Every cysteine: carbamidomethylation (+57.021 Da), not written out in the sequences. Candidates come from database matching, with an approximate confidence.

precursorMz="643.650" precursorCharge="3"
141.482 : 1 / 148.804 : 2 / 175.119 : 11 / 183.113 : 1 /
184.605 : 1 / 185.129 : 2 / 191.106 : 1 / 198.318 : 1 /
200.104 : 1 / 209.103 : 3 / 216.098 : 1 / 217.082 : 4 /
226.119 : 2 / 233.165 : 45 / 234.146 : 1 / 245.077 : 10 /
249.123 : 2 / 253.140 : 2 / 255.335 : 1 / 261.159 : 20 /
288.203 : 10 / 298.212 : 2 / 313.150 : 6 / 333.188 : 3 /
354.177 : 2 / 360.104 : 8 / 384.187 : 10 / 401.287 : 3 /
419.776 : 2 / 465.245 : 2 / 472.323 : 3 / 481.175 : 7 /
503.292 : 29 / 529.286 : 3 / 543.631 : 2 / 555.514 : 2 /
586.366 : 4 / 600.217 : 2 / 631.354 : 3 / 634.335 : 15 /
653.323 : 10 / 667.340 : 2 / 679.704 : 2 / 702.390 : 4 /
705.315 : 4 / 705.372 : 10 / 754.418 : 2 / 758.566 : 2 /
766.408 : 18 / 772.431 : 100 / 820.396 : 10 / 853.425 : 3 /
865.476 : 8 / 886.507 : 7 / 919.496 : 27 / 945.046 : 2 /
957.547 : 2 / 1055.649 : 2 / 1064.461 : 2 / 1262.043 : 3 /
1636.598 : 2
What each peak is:
175.12,y1
288.20,y2
354.18,internal PQQ
360.10,internal DED
503.29,y4
634.34,y5
653.32,b6
667.34,internal PQQAEL
705.37,y6
766.41,b7
820.40,y7
865.48,b8
1064.46,y9
Shortlist:
- VPQQAELVDEDAMSQIR: secure, 99%
Modifications: none
Elemental formula: C80H133N23O30S
Monoisotopic mass: 1927.9309 Da
Share of listed intensity explained: 30%
Backbone bonds with an ion: 9 of 16
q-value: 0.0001
From protein: Katanin p80 WD40 repeat-containing subunit B1 (Katnb1, Q8BG40)
Measured neutral mass: 1927.928 Da

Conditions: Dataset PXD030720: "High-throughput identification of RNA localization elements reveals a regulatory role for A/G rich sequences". The sample is from Mus musculus. The sample: material: RNA pull-down eluate from differentiated neuronal cell lysate; extract: desthiobiotinylated RNA affinity purification. The sample was digested using trypsin. Instrument used: Q Exactive HF. Note that fragments of known charge are reported as if singly charged.